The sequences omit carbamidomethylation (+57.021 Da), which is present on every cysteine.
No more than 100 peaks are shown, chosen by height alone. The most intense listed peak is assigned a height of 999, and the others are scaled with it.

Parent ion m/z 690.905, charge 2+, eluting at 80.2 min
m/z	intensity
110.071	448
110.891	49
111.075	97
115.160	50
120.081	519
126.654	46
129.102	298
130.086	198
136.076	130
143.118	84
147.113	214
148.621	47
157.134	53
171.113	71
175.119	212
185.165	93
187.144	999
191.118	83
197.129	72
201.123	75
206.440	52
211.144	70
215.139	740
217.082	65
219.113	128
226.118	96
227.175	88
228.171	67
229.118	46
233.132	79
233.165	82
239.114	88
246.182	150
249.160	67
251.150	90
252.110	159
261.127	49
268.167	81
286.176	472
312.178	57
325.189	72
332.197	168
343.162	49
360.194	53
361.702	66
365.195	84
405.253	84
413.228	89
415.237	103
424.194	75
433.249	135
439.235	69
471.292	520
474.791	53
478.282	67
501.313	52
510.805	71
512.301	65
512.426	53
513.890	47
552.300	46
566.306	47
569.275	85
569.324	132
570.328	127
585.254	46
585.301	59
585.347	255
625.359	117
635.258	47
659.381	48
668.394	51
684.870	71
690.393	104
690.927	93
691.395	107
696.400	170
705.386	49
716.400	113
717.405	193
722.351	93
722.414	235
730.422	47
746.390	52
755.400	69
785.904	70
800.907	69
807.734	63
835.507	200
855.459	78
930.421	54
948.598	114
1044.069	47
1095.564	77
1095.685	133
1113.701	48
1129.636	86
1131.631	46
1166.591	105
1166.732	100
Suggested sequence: TLAFLLHNPQVK (secure, 99%)
Modifications: none
Protein's organism: Homo sapiens
Interpreted peaks: 110.071 (immonium H), 111.075 (immonium H 13C), 120.081 (immonium F), 129.102 (y1-H2O+), 130.086 (y1-NH3+), 147.113 (y1+), 187.144 (a2+), 191.118 (internal AF-CO), 197.129 (b2-H2O+), 215.139 (b2+), 219.113 (internal AF), 226.118 (internal PQ), 227.175 (internal LL), 228.171 (y2-H2O+), 246.182 (y2+), 251.150 (internal LH), 252.110 (internal HN), 268.167 (b3-H2O+), 286.176 (b3+), 325.189 (internal PQV), 332.197 (internal LAF), 361.702 (y6++), 365.195 (internal LHN), 405.253 (a4+), 415.237 (b4-H2O+), 433.249 (b4+), 471.292 (y4+), 474.791 (y8++), 585.347 (y5+)

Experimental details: The specimen is from Homo sapiens. Sample conditions: clinical group: histologically normal; time: adult; material: adrenal gland; extract: SDS-PAGE gel protein fractionation; method: gel fractionation, LTQ Orbitrap Elite; fraction: 17. Frag. method: HCD.